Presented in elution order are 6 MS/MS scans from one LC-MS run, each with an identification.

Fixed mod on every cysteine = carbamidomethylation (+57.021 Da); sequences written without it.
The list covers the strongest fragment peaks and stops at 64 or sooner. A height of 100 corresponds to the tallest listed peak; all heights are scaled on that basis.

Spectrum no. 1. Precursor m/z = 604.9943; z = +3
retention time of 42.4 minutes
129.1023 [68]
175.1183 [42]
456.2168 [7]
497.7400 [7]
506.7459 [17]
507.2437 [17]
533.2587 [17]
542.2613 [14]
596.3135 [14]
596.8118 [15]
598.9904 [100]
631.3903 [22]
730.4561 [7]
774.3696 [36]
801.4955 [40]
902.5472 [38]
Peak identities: 175.1183 [y1 +R] | 631.3903 [y6] | 730.4561 [y7 +V] | 801.4955 [y8 +A] | 902.5472 [y9 +T] | 774.3696 [b7] | 456.2168 [b8++ +H] | 506.7459 [b9++ +T] | 542.2613 [b10++ +A] | 497.7400 [b9-H2O++] | 533.2587 [b10-H2O++] | 598.9904 [parent-H2O+++] | 507.2437 [b9++ isotope]
Match: VRNSDTTHTAVASLGKR
Assignment confidence: 0.90
Lower-ranked matches: none
Modifications: none; Precursor error: +0.5 ppm; Protein's organism: Pseudomonas putida; Order not fixed by the main ion series: V1-T7, A12-K16

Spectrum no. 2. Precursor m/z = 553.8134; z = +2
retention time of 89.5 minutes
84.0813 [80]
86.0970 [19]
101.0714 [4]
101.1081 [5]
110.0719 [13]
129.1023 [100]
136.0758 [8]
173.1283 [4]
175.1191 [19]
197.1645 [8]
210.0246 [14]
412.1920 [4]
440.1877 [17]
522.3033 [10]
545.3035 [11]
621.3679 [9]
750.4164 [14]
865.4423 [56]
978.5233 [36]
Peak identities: 175.1191 [y1 +R] | 522.3033 [y4 +AYI] | 621.3679 [y5 +V] | 750.4164 [y6 +E] | 865.4423 [y7 +D] | 978.5233 [y8 +L] | 101.1081 [a1] | 545.3035 [parent-NH3++] | 84.0813 [imm(K-NH3)] | 86.0970 [imm(L/I)] | 136.0758 [imm(Y)]
Match: KLDEVAYIR
Assignment confidence: 0.99
Lower-ranked matches: none
Modifications: none; Precursor error: -0.8 ppm; Protein's organism: Pseudomonas putida; Order not fixed by the main ion series: A6-I8

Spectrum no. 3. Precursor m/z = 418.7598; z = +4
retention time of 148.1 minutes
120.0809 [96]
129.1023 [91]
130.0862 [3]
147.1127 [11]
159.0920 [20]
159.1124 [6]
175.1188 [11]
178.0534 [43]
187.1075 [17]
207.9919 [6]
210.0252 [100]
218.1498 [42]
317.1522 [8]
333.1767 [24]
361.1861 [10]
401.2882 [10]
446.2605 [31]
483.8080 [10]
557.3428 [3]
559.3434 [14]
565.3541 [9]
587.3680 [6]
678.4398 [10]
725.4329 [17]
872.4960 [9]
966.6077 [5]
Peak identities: 147.1127 [y1 +K] | 218.1498 [y2 +A] | 333.1767 [y3 +D] | 446.2605 [y4 +L] | 559.3434 [y5 +I] | 966.6077 [b9] | 483.8080 [b9++] | 557.3428 [b10++ +F] | 129.1023 [y1-H2O] | 130.0862 [y1-NH3] | 120.0809 [imm(F)]
Match: IKPLRGTSLFILDAK
Assignment confidence: 0.90
Lower-ranked matches: none
Modifications: none; Precursor error: +1.1 ppm; Protein's organism: Pseudomonas putida; Order not fixed by the main ion series: I1-L9

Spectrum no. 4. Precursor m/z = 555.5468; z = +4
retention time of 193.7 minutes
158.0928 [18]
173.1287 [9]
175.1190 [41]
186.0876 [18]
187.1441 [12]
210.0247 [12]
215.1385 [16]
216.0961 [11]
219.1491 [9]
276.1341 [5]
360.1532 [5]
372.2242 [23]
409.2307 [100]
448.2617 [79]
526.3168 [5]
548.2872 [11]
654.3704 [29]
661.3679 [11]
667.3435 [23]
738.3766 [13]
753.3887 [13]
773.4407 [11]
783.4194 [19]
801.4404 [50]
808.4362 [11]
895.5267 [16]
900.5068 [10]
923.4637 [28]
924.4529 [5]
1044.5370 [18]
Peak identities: 175.1190 [y1 +R] | 409.2307 [y3 +PH] | 783.4194 [y6 +NLF] | 1044.5370 [y8 +NF] | 526.3168 [b4] | 654.3704 [b6 +AG] | 801.4404 [b7 +F] | 900.5068 [b8 +V] | 158.0928 [y1-NH3] | 773.4407 [a7] | 276.1341 [internal FQ]
Match: LRQQAGFVFQNFNLFPHR
Assignment confidence: 0.90
Lower-ranked matches: none
Modifications: none; Precursor error: +1.5 ppm; Protein's organism: Pseudomonas putida; Order not fixed by the main ion series: L1-Q4, A5-G6, F9-Q10, N11-F12, N13-F15, P16-H17

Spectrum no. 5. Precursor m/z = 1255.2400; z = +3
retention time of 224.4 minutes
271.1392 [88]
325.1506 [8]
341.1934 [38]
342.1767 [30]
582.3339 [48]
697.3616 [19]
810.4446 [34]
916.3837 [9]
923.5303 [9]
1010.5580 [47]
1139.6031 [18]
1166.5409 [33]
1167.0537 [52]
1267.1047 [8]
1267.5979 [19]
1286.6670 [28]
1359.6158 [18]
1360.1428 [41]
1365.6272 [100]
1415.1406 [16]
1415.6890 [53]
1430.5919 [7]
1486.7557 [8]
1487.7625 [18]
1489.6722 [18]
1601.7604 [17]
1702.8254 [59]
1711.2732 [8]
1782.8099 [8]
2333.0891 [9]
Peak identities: 341.1934 [y3 +HGK] | 582.3339 [y5 +QL] | 697.3616 [y6 +D] | 810.4446 [y7 +L] | 923.5303 [y8 +L] | 1010.5580 [y9 +S] | 1139.6031 [y10 +E] | 1286.6670 [y11 +F] | 1486.7557 [y13 +AE] | 1601.7604 [y14 +D] | 1782.8099 [y34++] | 271.1392 [b3 +AQA] | 342.1767 [b4 +A] | 325.1506 [b4-NH3]
Match: AQAAADEQM[+15.9949]QGETVSGAGDEISDAEFESLLDQLHGK
Assignment confidence: 0.90
Lower-ranked matches: none
Modifications: oxidation on M9; Precursor error: +4.8 ppm; Protein's organism: Pseudomonas putida; Order not fixed by the main ion series: A1-Q2, A5-S22, A24-E25, Q32-L33, H34-K36

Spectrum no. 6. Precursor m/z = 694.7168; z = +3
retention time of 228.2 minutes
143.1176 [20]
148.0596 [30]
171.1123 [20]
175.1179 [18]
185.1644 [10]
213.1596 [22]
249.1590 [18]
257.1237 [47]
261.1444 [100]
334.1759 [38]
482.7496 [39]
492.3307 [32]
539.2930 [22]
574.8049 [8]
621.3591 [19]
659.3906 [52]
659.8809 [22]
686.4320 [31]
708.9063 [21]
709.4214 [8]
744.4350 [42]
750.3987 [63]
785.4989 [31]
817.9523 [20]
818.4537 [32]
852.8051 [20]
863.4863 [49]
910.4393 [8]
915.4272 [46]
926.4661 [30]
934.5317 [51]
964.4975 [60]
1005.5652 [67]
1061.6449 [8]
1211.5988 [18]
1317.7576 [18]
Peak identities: 621.3591 [y5] | 750.3987 [y6 +E] | 863.4863 [y7 +I] | 934.5317 [y8 +A] | 1005.5652 [y9 +A] | 492.3307 [b4] | 964.4975 [b8] | 482.7496 [b8++] | 539.2930 [b9++ +I] | 574.8049 [b10++ +A]
Match: KLLHPMDEIAAIEFLVDK
Assignment confidence: 0.90
Lower-ranked matches: none
Modifications: none; Precursor error: +2.6 ppm; Protein's organism: Pseudomonas putida; Order not fixed by the main ion series: K1-H4, P5-E8, F14-K18

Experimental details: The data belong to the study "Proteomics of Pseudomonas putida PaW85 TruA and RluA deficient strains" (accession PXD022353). Organism: Pseudomonas putida KT2440. Conditions of this sample: strain: PaW85 (KT2440 isogenic); material: whole cells; genotype: truA deletion; medium: M9 glucose + casamino acids; time: mid-log phase. Proteolysis was carried out with trypsin. Tandem mass spectra were obtained on LTQ Orbitrap XL.